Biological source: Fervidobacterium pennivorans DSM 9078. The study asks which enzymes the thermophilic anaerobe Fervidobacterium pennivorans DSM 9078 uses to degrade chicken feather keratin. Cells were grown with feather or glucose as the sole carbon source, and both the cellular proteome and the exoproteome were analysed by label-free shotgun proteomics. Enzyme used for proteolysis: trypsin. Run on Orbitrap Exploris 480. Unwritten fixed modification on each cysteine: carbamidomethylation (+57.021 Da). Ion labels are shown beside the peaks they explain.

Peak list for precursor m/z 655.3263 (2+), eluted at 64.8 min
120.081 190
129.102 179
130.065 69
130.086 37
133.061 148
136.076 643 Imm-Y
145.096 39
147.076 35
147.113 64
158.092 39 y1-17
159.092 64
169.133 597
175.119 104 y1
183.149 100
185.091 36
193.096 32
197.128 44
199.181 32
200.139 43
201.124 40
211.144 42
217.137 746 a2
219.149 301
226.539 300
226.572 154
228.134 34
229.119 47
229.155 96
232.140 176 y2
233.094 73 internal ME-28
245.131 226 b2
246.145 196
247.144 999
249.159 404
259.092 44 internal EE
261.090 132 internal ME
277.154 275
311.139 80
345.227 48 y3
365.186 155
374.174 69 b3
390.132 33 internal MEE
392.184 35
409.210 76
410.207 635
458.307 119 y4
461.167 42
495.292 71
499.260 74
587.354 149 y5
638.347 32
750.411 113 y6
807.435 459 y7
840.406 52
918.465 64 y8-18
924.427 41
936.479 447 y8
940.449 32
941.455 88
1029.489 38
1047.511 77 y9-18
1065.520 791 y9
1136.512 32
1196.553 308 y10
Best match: IMEEGYELIGR
Confidence: secure
Other possibilities: none
Formula: C57H92N14O19S
Precursor error: -0.3 ppm
Share of listed intensity explained: 44%
Bond coverage: 10 of 10
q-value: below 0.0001
Organism: Fervidobacterium pennivorans
Observed mass: 1308.638 Da
Specificity: one end was not made by the enzyme
Order not shown by the fragments: none